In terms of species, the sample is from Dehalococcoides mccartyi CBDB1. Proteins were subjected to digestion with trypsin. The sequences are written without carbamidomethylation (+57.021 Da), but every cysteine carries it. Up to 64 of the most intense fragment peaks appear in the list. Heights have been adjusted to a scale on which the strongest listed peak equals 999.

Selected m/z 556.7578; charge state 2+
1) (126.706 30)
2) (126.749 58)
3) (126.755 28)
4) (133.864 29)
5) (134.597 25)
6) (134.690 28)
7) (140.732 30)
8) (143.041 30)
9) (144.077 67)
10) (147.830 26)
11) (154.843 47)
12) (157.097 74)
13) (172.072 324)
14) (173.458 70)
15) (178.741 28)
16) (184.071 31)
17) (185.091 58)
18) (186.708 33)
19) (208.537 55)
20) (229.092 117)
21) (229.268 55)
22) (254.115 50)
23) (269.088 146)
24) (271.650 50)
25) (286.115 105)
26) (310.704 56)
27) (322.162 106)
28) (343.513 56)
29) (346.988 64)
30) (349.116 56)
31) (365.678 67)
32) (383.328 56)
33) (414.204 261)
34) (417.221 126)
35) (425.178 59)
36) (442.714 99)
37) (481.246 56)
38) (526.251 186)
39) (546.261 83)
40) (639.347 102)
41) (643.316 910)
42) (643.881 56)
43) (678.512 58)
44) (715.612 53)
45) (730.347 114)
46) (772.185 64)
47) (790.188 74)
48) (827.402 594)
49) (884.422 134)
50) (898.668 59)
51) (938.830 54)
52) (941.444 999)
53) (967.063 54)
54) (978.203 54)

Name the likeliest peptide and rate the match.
{"(carb)-QGGPSPEGNAR": "highly likely, 85%", "none of these": "less likely, 15%"}

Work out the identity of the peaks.
144.077: a1; 157.097: int. PS-CO; 172.072: b1; 185.091: int. PS; 229.092: b2; 269.088: b3-NH3; 286.115: b3; 322.162: y6(2+); 365.678: y7(2+); 414.204: y8(2+); 417.221: y4; 442.714: y9(2+); 546.261: y5; 643.316: y6; 730.347: y7; 827.402: y8; 884.422: y9; 941.444: y10